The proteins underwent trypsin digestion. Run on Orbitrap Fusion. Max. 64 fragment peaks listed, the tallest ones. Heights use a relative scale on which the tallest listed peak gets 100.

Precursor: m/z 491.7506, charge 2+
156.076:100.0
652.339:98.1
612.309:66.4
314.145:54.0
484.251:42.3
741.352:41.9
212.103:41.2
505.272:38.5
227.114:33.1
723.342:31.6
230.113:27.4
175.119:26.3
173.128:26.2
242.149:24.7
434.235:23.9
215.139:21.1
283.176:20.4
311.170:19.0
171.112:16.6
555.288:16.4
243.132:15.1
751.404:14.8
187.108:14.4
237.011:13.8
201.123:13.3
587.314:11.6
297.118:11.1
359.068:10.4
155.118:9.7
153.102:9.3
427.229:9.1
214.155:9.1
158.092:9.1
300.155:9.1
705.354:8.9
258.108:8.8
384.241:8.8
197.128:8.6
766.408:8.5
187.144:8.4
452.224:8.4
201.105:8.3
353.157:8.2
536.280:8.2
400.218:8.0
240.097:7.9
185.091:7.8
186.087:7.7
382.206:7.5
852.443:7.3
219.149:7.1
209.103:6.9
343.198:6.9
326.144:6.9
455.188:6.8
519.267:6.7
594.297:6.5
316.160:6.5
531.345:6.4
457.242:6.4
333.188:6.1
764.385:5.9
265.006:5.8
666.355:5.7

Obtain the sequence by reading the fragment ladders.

Precursor (2+) at m/z 491.7506: neutral mass 981.487 Da.

With water plus a proton (19.018) as the starting point, the y ladder from the C-terminus reads:
y1 156.076: +137.058 = H
y2 227.114: +71.038 = A
y3 314.145: +87.031 = S
y4 427.229: +113.084 = L/I
y5 484.251: +57.022 = G
y6 555.288: +71.037 = A
y7 612.309: +57.021 = G
y8 741.352: +129.043 = E
From the end of the y ladder to the whole peptide (MH+): 241.14 = a gap, perhaps L/I + Q

Combined: <241.14>EGAGLSAH. These steps give only the mass of each gap. Read L as L or I.

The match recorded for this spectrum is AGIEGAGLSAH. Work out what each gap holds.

Gap 241.14 -> AGI (241.143)
Calculated mass 981.488 Da; observed 981.487 Da.

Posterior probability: 0.99
Fragment assignments: 156.076 (y1) | 612.309 (y7) | 314.145 (y3) | 484.251 (y5) | 741.352 (y8) | 227.114 (y2) | 723.342 (y8-H2O) | 242.149 (b3) | 555.288 (y6) | 427.229 (y4) | 214.155 (a3) | 300.155 (internal GIE) | 258.108 (internal EGA) | 240.097 (internal EGA-H2O) | 186.087 (internal GAG) | 209.103 (y2-H2O) | 594.297 (y7-H2O)